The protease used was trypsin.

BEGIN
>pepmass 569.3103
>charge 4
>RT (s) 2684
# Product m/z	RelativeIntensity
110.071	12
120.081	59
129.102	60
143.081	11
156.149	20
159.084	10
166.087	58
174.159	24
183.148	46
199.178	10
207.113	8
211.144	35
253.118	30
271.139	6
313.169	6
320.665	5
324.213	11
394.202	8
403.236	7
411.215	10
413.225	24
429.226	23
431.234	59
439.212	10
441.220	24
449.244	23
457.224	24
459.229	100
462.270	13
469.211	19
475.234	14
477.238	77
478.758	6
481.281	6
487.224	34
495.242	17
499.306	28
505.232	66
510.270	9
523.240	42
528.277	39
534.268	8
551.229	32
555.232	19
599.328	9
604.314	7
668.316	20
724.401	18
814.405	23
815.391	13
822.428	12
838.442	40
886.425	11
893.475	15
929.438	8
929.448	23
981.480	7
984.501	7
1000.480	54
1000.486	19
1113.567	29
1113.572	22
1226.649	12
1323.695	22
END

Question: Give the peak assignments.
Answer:
110.071,imm(H)
313.169,b7^2
411.215,b9-17^2
462.270,y4
510.270,b6-18
528.277,b6
599.328,y5
724.401,b8
838.442,b9
893.475,y17-18^2
929.448,y8
1000.480,y9
1113.567,y10
1226.649,y11
1323.695,y12

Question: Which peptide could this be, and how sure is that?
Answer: {"KDGGLGPVNIPLIADTNHSLSR": "99%"}

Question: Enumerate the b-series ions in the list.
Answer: b6, b7, b8 and b9.

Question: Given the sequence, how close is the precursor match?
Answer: The calculated m/z equals 569.3105; accordingly, the error equals -0.3 ppm.

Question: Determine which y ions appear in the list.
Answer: y4, y5, y8, y9, y10, y11 and y12.

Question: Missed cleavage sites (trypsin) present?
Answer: Uncut after K1; total 1.